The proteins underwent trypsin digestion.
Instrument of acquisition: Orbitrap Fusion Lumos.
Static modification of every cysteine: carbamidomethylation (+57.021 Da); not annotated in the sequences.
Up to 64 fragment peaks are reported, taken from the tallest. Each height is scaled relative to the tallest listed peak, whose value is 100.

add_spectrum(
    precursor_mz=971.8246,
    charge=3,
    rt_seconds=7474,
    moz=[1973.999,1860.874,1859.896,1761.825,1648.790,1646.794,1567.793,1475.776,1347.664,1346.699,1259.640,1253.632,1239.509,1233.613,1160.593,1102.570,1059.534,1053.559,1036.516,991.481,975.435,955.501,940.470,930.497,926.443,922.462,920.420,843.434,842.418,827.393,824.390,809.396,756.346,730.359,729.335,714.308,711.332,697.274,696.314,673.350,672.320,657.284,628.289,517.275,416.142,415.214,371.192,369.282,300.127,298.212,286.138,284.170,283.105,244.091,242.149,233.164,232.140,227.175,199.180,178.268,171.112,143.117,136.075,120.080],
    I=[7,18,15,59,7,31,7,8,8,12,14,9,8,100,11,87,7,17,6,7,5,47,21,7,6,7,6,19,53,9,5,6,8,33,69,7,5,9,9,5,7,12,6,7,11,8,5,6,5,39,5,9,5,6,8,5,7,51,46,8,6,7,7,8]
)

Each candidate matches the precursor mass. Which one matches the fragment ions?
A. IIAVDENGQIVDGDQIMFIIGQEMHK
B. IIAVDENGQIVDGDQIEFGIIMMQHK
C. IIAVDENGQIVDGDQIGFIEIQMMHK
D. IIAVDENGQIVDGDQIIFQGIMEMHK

It's A: IIAVDENGQIVDGDQIMFIIGQEMHK.

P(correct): 0.99
Fragment ions: {"Imm-F": 120.08, "internal-AV-CO": 143.12, "internal-AV": 171.11, "a2+": 199.18, "b2+": 227.18, "internal-QI": 242.15, "internal-EN": 244.09, "y2+": 284.17, "internal-AVD": 286.14, "b3+": 298.21, "y3+": 415.21, "internal-DENG": 416.14, "y5+": 672.32, "y6-H2O+": 711.33, "y6+": 729.34, "y7+": 842.42, "b9-H2O+": 922.46, "b9+": 940.47, "y8+": 955.50, "b10-NH3+": 1036.52, "b10+": 1053.56, "y9+": 1102.57, "y10+": 1233.61, "y11+": 1346.70, "y14+": 1646.79, "y15+": 1761.83, "y16+": 1860.87, "y17+": 1974.00}